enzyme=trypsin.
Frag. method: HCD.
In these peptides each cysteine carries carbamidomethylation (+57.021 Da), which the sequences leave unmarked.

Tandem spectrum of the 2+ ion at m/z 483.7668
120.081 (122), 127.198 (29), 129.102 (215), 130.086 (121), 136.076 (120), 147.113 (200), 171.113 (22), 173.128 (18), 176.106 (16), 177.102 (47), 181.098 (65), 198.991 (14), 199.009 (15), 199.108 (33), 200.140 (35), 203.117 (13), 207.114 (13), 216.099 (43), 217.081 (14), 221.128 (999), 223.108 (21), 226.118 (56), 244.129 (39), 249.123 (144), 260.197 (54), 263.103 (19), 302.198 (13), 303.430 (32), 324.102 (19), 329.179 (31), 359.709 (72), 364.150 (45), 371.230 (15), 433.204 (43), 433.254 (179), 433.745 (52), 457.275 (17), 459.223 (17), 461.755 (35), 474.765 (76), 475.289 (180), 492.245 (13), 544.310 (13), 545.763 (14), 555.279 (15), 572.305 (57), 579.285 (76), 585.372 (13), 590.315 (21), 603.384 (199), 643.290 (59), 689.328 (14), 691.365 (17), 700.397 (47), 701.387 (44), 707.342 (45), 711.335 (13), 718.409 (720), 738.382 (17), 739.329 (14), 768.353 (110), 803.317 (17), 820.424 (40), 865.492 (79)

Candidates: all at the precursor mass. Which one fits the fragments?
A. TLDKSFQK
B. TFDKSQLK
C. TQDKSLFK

Final answer: B, TFDKSQLK.

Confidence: very strong, 99%
Labelled peaks: 120.081 = imm(F); 129.102 = y1-H2O; 130.086 = y1-NH3; 147.113 = y1; 216.099 = internal SQ; 221.128 = a2; 244.129 = internal DK; 249.123 = b2; 260.197 = y2; 263.103 = internal FD; 302.198 = y5^2; 359.709 = y6^2; 364.150 = b3; 371.230 = y3-NH3; 457.275 = y4-H2O; 459.223 = internal DKSQ; 474.765 = prec-H2O^2; 475.289 = y4; 492.245 = b4; 579.285 = b5; 585.372 = y5-H2O; 603.384 = y5; 689.328 = b6-H2O; 700.397 = y6-H2O; 701.387 = y6-NH3; 707.342 = b6; 718.409 = y6; 820.424 = b7; 865.492 = y7